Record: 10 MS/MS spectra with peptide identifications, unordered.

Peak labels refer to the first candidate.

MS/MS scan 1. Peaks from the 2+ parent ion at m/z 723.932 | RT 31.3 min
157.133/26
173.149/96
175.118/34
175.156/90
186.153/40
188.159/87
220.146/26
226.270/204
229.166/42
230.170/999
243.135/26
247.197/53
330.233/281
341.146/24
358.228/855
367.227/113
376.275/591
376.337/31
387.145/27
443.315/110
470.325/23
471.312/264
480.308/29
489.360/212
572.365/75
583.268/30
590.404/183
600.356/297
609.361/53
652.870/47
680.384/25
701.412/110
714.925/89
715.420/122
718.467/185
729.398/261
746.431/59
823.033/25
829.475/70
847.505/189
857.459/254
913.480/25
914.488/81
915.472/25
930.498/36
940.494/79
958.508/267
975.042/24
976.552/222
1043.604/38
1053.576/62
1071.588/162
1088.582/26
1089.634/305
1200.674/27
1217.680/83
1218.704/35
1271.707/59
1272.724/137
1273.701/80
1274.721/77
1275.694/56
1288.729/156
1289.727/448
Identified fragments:
230.170	intact tag
243.135	internal-IE
330.233	a1
358.228	b1
376.275	y1
443.315	a2
471.312	b2
489.360	y2
572.365	a3
590.404	y3
600.356	b3
714.925	parent-H2O^2+
715.420	parent-NH3^2+
718.467	y4
729.398	b4
847.505	y5
857.459	b5
940.494	b6-H2O
958.508	b6
976.552	y6
1053.576	b7-H2O
1071.588	b7
1089.634	y7
Interpretation: (tmt)-QIEEQTIK(tmt)
Est. probability: 99%
Monoisotopic mass: 1445.8495 Da
Backbone bonds with an ion: 7 of 7
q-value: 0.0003
Source protein: Radixin (RDX, P35241)

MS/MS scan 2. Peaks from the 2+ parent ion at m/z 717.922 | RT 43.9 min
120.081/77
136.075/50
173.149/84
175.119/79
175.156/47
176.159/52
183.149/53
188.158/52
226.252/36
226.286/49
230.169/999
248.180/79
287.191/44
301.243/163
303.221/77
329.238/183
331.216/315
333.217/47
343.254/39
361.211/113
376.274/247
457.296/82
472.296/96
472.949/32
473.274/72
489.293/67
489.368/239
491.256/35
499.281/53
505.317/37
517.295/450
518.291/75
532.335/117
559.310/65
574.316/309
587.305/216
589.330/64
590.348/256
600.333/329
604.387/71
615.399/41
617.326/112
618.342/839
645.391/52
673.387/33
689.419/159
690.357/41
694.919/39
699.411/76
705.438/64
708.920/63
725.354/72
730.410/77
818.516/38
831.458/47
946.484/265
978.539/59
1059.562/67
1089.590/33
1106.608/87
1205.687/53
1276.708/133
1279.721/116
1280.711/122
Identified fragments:
230.169	intact tag
301.243	a1
329.238	b1
376.274	y1
457.296	b2
589.330	a3
604.387	y3
617.326	b3
705.438	y4
708.920	parent-H2O^2+
730.410	b4
818.516	y5
831.458	b5
946.484	b6
978.539	y6
1059.562	b7
1106.608	y7
Interpretation: (tmt)-VQC(cam)LTDIK(tmt)
Est. probability: 99%
Monoisotopic mass: 1433.8318 Da
Backbone bonds with an ion: 7 of 7
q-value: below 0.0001
Source protein: Phosphatidate phosphatase LPIN1 (LPIN1, Q14693)

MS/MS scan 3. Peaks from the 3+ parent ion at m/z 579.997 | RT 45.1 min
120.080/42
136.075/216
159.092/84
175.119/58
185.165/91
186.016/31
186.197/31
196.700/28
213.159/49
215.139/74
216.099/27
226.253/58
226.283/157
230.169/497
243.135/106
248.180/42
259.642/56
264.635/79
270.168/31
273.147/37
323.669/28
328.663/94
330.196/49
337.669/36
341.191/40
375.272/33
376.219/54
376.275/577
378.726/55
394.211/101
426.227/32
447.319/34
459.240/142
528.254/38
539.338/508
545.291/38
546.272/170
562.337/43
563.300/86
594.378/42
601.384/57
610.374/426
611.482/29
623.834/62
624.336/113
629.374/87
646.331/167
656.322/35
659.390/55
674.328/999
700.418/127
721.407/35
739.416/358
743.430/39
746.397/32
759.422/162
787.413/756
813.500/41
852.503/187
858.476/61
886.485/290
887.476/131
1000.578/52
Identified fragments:
136.075	immonium Y
185.165	internal-LV-CO
213.159	internal-LV
215.139	internal-IE-CO
216.099	internal-SQ
230.169	intact tag
243.135	internal-IE
376.275	y1
459.240	b2
528.254	b3-H2O
539.338	y2
546.272	b3
610.374	y3
646.331	a4
656.322	b4-H2O
674.328	b4
721.407	y4-H2O
739.416	y4
759.422	a5
787.413	b5
852.503	y5
886.485	b6
Interpretation: (tmt)-NDSQLVIEAYK(tmt)
Est. probability: 99%
Monoisotopic mass: 1736.9714 Da
Backbone bonds with an ion: 9 of 10
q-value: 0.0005
Source protein: Formin-binding protein 1 (FNBP1, Q96RU3)

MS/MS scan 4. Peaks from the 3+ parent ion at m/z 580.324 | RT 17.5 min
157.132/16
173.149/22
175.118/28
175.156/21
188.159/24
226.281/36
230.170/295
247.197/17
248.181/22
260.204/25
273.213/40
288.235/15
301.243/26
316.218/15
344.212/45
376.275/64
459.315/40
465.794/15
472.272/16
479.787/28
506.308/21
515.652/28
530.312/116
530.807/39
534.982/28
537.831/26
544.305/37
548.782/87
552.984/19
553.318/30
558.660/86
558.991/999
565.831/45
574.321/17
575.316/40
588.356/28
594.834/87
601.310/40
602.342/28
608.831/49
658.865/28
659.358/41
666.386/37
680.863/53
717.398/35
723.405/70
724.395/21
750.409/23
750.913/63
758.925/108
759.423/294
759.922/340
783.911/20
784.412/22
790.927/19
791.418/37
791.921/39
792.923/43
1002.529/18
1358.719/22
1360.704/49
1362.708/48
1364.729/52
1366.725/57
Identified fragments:
230.170	intact tag
316.218	a1
344.212	b1
376.275	y1
459.315	y2-CH4SO
472.272	b2
479.787	b4^2+
544.305	b5^2+
558.991	parent-CH4SO^3+
574.321	parent-H2O^3+
588.356	y3-CH4SO
601.310	b3
608.831	b6^2+
717.398	y4-CH4SO
Interpretation: (tmt)-NQEK(tmt)EEM(ox)K(tmt)
Est. probability: 90%
Monoisotopic mass: 1737.9540 Da
Backbone bonds with an ion: 7 of 7
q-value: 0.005
Source protein: Keratin, type II cytoskeletal 80 (KRT80, Q6KB66)

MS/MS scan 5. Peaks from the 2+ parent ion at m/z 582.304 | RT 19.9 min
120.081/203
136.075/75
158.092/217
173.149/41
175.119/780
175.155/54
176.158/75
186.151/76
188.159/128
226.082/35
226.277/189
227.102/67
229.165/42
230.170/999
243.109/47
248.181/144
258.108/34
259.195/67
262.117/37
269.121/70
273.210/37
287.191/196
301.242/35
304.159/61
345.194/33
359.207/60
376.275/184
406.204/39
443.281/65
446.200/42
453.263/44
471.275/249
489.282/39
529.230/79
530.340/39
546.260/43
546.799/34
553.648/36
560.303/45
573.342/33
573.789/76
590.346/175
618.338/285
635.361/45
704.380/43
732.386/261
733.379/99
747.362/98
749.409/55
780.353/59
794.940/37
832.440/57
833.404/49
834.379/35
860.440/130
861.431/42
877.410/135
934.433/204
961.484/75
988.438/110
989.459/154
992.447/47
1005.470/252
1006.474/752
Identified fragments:
120.081	immonium F
158.092	y1-NH3
175.119	y1
230.170	intact tag
259.195	a1
287.191	b1
304.159	y2
443.281	a3
446.200	internal-PSFN
453.263	b3-H2O
471.275	b3
529.230	y4-NH3
546.260	y4
573.789	parent-NH3^2+
590.346	a4
618.338	b4
732.386	b5
780.353	y6
860.440	b6
877.410	y7
Interpretation: (tmt)-GPSFNQER
Est. probability: 99%
Monoisotopic mass: 1162.5934 Da
Backbone bonds with an ion: 7 of 7
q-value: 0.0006
Source protein: Protein PRRC2C (PRRC2C, Q9Y520)

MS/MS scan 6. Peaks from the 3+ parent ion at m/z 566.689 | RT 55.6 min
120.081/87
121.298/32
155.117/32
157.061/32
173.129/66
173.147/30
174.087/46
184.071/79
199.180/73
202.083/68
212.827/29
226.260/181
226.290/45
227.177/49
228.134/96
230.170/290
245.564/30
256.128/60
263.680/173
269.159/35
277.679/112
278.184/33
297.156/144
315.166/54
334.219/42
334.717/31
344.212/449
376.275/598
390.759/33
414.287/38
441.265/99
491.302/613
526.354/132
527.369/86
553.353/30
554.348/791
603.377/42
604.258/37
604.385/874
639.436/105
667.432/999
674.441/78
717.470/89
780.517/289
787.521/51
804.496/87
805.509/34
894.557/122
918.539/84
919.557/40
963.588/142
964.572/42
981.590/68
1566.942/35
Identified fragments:
174.087	internal-NS-CO
184.071	internal-NS-H2O
199.180	internal-LI-CO
202.083	internal-NS
227.177	internal-LI
228.134	internal-IN
230.170	intact tag
297.156	internal-INS-H2O
315.166	internal-INS
344.212	b1
376.275	y1
441.265	b2
491.302	y2
526.354	a3
554.348	b3
604.385	y3
639.436	a4
667.432	b4
717.470	y4
780.517	b5
804.496	y5
894.557	b6
918.539	y6
963.588	b7-H2O
964.572	b7-NH3
981.590	b7
Interpretation: (tmt)-NPLIINSIIDK(tmt)
Est. probability: 99%
Monoisotopic mass: 1697.0493 Da
Backbone bonds with an ion: 10 of 10
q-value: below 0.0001
Source protein: Dimethyladenosine transferase (DIMT1, Q9UNQ2)

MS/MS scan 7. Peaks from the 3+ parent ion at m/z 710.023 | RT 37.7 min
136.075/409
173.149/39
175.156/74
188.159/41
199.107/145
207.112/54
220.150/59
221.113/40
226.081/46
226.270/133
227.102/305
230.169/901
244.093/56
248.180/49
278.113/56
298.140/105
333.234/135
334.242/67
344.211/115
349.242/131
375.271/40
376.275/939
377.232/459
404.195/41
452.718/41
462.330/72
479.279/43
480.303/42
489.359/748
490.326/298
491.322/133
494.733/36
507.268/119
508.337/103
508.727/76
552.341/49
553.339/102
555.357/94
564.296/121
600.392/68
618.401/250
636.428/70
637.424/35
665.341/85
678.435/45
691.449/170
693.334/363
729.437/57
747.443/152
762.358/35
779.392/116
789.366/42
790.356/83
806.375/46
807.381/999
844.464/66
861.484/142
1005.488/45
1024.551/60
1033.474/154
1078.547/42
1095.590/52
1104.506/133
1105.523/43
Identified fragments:
136.075	immonium Y
199.107	internal-PE-CO
226.081	internal-EN-H2O
227.102	internal-PE
230.169	intact tag
244.093	internal-EN
278.113	internal-YN
298.140	internal-PEA
344.211	b1
376.275	y1
479.279	a2
489.359	y2
507.268	b2
564.296	b3
600.392	y3-H2O
618.401	y3
665.341	a4
693.334	b4
729.437	y4-H2O
747.443	y4
789.366	b5-H2O
790.356	b5-NH3
807.381	b5
844.464	y5-NH3
861.484	y5
1024.551	y6
1033.474	b7
1078.547	y7-NH3
1095.590	y7
1104.506	b8
Interpretation: (tmt)-NYGENPEAYNEELK(tmt)
Est. probability: 99%
Monoisotopic mass: 2127.0526 Da
Backbone bonds with an ion: 12 of 13
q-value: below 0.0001
Source protein: Tyrosine-protein phosphatase non-receptor type 23 (PTPN23, Q9H3S7)

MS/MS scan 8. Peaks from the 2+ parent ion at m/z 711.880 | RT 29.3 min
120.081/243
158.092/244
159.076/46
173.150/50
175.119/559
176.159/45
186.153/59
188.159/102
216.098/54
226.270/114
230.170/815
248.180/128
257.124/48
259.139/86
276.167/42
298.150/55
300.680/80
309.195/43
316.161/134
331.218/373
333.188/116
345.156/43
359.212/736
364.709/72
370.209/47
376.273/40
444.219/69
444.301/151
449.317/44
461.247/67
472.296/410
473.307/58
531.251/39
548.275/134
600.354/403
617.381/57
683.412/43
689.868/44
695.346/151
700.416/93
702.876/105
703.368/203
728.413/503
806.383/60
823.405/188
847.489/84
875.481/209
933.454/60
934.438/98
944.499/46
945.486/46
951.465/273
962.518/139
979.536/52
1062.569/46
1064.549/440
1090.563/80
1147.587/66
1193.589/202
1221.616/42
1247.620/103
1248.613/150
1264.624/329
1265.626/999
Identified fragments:
120.081	immonium F
158.092	y1-NH3
159.076	internal-GT
175.119	y1
216.098	internal-SQ
230.170	intact tag
257.124	internal-QQ
259.139	y2-NH3
276.167	y2
316.161	y3-NH3
331.218	a1
333.188	y3
359.212	b1
370.209	internal-IQQ
444.219	y4-NH3
444.301	a2
461.247	y4
472.296	b2
531.251	y5-NH3
548.275	y5
600.354	b3
695.346	y6
700.416	a4
702.876	parent-H2O^2+
703.368	parent-NH3^2+
728.413	b4
806.383	y7-NH3
823.405	y7
847.489	a5
875.481	b5
933.454	y8-H2O
934.438	y8-NH3
944.499	b6-H2O
945.486	b6-NH3
951.465	y8
962.518	b6
1062.569	a7
1064.549	y9
1090.563	b7
1147.587	b8
Interpretation: (tmt)-EIQQFSQGTR
Est. probability: 99%
Monoisotopic mass: 1421.7466 Da
Backbone bonds with an ion: 9 of 9
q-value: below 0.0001
Source protein: Nucleolus and neural progenitor protein (NEPRO, Q6NW34)

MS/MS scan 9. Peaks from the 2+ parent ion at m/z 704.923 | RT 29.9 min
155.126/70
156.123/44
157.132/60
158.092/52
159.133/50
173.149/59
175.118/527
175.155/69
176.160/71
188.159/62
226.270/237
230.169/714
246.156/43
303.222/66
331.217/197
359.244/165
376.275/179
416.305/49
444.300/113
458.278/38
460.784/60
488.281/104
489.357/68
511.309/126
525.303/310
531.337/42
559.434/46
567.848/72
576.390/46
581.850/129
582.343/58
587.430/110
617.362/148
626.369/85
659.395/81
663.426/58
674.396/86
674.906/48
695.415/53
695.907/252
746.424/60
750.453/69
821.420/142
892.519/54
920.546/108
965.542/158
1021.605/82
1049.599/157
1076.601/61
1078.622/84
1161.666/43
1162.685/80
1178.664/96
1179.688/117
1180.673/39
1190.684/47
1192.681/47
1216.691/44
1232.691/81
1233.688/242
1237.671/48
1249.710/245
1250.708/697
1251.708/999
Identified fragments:
230.169	intact tag
303.222	a1
331.217	b1
359.244	y1-NH3
376.275	y1
416.305	a2
444.300	b2
489.357	y2
531.337	b3
576.390	y3
659.395	b4
663.426	y4
695.907	parent-H2O^2+
746.424	b5
750.453	y5
965.542	y7
1078.622	y8
Interpretation: (tmt)-TISQSSSLK(tmt)
Est. probability: 99%
Monoisotopic mass: 1407.8339 Da
Backbone bonds with an ion: 8 of 8
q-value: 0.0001
Source protein: AF4/FMR2 family member 4 (AFF4, Q9UHB7)

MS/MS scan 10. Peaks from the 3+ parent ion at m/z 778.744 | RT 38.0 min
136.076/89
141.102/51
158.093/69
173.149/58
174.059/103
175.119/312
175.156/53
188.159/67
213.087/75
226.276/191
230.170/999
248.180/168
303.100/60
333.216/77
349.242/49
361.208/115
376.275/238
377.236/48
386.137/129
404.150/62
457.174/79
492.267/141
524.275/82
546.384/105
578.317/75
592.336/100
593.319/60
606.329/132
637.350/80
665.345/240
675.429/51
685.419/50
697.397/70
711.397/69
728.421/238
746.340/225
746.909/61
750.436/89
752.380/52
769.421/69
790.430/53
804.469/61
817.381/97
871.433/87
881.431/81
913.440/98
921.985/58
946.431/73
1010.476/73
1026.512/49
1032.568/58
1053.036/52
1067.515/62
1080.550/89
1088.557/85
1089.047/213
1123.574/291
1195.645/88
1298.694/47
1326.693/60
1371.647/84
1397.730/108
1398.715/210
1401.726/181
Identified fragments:
136.076	immonium Y
158.093	y1-NH3
175.119	y1
230.170	intact tag
349.242	a1
377.236	b1
492.267	b2
593.319	b3
606.329	b6^2+
711.397	b8^2+
746.909	b9^2+
790.430	b10^2+
913.440	y8
921.985	y14^2+
1026.512	y9
1080.550	b15^2+
1123.574	y10
Interpretation: (tmt)-FDTTC(cam)K(tmt)PLASTTQYSR
Est. probability: 99%
Monoisotopic mass: 2333.2091 Da
Backbone bonds with an ion: 9 of 15
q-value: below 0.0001
Source protein: Myoferlin (MYOF, Q9NZM1)

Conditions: The sample is from Homo sapiens. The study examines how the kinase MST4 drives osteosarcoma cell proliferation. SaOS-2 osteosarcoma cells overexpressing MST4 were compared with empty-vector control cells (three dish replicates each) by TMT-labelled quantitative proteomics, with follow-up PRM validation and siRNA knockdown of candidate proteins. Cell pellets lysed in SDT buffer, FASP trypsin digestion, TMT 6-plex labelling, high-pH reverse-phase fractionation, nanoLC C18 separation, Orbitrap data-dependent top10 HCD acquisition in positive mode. Conditions of this sample: strain: SaOS-2; material: osteosarcoma cells; tmt mix: MST4 overexpression and empty vector control, three replicates each. The digestion used trypsin. MS/MS on Orbitrap Fusion, fragmentation by HCD.